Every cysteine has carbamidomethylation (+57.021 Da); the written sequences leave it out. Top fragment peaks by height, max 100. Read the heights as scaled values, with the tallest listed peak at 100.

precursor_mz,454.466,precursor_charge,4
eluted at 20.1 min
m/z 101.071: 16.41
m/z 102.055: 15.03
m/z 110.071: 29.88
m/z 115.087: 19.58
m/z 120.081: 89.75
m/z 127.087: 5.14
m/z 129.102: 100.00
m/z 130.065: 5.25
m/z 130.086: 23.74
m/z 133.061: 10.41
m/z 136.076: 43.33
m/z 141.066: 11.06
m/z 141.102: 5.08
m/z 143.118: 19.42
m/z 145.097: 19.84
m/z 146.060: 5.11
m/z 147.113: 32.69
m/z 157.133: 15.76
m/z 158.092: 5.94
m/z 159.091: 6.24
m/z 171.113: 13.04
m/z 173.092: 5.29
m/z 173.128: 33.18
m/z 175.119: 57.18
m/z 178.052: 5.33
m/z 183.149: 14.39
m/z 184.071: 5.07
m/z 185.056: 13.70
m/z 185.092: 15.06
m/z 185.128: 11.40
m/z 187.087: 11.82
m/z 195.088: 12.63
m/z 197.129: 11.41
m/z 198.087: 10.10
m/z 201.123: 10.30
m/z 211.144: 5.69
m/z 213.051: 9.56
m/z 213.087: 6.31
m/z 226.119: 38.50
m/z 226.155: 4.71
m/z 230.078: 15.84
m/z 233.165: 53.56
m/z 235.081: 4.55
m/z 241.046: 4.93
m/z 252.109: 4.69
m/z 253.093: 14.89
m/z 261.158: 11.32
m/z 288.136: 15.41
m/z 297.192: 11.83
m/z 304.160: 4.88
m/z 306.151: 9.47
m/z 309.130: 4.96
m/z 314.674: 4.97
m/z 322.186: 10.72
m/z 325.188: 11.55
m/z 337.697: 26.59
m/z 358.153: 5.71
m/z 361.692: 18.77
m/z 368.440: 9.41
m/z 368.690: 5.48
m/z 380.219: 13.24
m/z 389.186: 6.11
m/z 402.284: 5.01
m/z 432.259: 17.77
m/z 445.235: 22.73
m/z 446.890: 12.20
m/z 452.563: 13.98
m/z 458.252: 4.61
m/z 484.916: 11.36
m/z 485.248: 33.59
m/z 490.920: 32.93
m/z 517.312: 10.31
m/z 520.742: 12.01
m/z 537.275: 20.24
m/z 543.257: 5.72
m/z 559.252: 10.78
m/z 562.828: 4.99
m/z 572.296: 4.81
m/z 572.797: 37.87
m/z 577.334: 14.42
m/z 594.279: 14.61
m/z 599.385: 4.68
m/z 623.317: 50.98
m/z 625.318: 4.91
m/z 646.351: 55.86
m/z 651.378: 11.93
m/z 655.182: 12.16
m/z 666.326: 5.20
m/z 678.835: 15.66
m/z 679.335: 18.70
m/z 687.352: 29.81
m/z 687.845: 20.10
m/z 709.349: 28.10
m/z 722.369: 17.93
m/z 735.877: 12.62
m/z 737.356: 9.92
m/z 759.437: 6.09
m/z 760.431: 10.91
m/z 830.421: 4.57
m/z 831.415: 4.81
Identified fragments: {"175.119": "y1", "304.160": "y2", "432.259": "y3", "830.421": "y6", "537.275": "y8++", "572.797": "y9++", "623.317": "y10++", "687.352": "y11++", "735.877": "y12++", "490.920": "y12+++", "368.440": "y12++++", "230.078": "b2", "158.092": "y1-NH3", "485.248": "y7-NH3++", "678.835": "y11-NH3++", "213.051": "b2-NH3", "559.252": "int(WDKE)", "101.071": "imm(Q)", "102.055": "imm(E)", "159.091": "imm(W)", "368.690": "y12++++ isotope", "679.335": "y11-NH3++ isotope"}
Candidate: NDDPQTASRPWDKER
Estimated confidence: 99%
Alternative assignments: -
Modifications: none
Formula: C75H115N25O28
Cleavages seen: 10 of 14
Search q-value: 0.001
Neutral mass: 1813.835 Da

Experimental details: Sample origin: Nicotiana benthamiana. Digestion: trypsin. Measurements were performed with Q Exactive as the instrument.